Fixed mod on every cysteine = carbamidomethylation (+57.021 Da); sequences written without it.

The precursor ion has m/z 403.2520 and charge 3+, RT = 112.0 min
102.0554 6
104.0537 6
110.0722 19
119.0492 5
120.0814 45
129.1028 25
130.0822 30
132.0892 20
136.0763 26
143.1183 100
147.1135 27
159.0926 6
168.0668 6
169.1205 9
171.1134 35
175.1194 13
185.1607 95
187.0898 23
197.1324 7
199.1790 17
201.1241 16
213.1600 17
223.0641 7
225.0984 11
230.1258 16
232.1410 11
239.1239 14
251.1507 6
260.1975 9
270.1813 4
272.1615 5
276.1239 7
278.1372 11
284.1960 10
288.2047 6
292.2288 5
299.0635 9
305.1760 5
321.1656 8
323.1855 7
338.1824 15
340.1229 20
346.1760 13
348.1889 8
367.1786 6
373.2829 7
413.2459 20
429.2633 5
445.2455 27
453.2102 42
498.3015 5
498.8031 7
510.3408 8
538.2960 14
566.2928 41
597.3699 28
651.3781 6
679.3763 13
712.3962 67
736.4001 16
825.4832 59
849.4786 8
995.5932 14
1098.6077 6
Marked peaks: 147.1135 [y1 +K] | 260.1975 [y2 +I] | 373.2829 [y3 +L] | 510.3408 [y4 +H] | 597.3699 [y5 +S] | 712.3962 [y6 +D] | 825.4832 [y7 +L] | 413.2459 [y7^2+] | 995.5932 [y9 +GL] | 498.3015 [y9^2+] | 213.1600 [b2 +VL] | 270.1813 [b3 +G] | 129.1028 [y1-H2O] | 348.1889 [y6-NH3^2+] | 284.1960 [LGL internal] | 338.1824 [SHL internal] | 340.1229 [DSH internal] | 453.2102 [LDSH internal] | 110.0722 [immonium H]
Match: VLGLLDSHLIK - 0.99
Mods: none; Calculated monoisotopic mass: 1206.7336 Da; Mass error: +0.5 ppm; Intensity explained: 35%; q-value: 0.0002; Source protein: 14-3-3 protein sigma (SFN, P31947); Observed mass: 1206.734 Da; Specificity: one end was not made by the enzyme; Order taken from the database: V1-L2

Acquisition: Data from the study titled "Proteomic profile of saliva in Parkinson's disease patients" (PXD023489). The sample material stems from Homo sapiens. Sample details: material: saliva. Peptides were generated by digestion with trypsin. Analysis was carried out on Q Exactive.